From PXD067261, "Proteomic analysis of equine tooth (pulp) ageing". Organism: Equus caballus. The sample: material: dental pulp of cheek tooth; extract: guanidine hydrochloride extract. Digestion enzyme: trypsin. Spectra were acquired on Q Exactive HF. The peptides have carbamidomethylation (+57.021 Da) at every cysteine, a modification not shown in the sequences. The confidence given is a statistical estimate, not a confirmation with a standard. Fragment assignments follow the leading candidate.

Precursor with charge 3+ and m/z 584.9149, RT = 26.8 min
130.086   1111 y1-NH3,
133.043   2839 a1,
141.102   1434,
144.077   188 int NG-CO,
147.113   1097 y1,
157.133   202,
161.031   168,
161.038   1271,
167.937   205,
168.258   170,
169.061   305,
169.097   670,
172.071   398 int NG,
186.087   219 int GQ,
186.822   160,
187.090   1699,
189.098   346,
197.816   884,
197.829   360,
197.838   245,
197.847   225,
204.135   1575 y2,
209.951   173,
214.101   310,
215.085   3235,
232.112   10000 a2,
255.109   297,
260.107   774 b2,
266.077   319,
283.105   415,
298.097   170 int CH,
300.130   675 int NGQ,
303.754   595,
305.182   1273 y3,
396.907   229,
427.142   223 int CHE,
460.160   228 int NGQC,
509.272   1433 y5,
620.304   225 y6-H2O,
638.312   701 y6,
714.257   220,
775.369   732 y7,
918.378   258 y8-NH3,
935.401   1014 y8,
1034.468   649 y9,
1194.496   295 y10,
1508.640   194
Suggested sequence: CVNGQCVCHEGFTGK [0.99]
Modified residues: only the fixed ones | Monoisotopic mass: 1751.7178 Da | Share of listed intensity explained: 65% | Cleavages seen: 10 of 14 | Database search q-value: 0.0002 | From protein: Tenascin (TNC, A0A3Q2HD92) | Location: 542-556 | Taxon: Equus caballus | Order taken from the database: C1-V2, N3-Q5, G11-F12